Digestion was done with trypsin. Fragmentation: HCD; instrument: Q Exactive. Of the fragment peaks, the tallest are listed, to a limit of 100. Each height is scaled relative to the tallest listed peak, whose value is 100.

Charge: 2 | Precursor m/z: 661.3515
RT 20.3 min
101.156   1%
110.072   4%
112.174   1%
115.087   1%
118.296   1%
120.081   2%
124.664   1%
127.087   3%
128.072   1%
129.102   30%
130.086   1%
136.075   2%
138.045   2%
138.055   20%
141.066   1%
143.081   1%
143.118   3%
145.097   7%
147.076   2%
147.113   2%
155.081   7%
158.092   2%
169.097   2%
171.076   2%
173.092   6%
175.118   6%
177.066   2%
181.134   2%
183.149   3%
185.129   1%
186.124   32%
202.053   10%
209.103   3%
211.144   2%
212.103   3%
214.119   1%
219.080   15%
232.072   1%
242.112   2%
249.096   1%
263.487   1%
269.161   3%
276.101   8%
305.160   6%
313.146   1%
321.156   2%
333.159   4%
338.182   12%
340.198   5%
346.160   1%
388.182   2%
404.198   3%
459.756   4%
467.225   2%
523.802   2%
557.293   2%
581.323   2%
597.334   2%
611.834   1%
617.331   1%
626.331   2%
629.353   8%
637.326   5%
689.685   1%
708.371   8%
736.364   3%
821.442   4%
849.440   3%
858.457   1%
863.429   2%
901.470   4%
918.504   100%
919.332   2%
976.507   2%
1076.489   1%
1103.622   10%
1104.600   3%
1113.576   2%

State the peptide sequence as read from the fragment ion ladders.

With m/z 661.3515 and charge 2+, the precursor has a neutral mass of 1320.688 Da.

y-ion series, C-terminus onward, starting at 19.018 (water plus a proton):
y1 175.118: +156.100 = R
y2 338.182: +163.064 = Y
y3 467.225: +129.043 = E
y5 637.326: +170.101 = a gap that may be A + V, or G + L/I (this step gives no order)
y6 708.371: +71.045 = A
y7 821.442: +113.071 = L/I
y8 918.504: +97.062 = P
y10 1103.622: +185.118 = a gap that may be G + K (this step gives no order)
Delta mass, final y ion to intact peptide (MH+): 218.07 = a gap that may be A + M(+15.99), or M + S (this step gives no order)

Take a proton (1.007) as the start and read the b series from the N-terminus:
b2 219.080: +218.073 = a gap that may be A + M(+15.99), or M + S (this step gives no order)
b3 276.101: +57.021 = G
b4 404.198: +128.097 = K

These singly charged ions give only part of the sequence: [218.073 Da]GKPLA[170.101 Da]EYR. L = Leu or Ile.

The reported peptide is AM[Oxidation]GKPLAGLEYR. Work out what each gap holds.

The gap of 218.073 is AM[Oxidation], calculated 218.073.
The gap of 170.101 is GL, calculated 170.106.
Its calculated mass is 1320.686 Da, and the precursor gives 1320.688.

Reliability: 99%
Assignments: 136.075 [Imm-Y], 155.081 [b2-CH4SO+], 158.092 [y1-NH3+], 175.118 [y1+], 183.149 [PL-CO internal], 185.129 [LA internal], 186.124 [GK internal], 211.144 [PL internal], 212.103 [b3-CH4SO+], 219.080 [b2+], 276.101 [b3+], 321.156 [y2-NH3+], 333.159 [M[Oxidation]GK internal], 338.182 [y2+], 340.198 [b4-CH4SO+], 404.198 [b4+], 459.756 [y8++], 467.225 [y3+], 523.802 [y9++], 629.353 [p-CH4SO++], 637.326 [y5+], 708.371 [y6+], 821.442 [y7+], 901.470 [y8-NH3+], 918.504 [y8+], 1103.622 [y10+]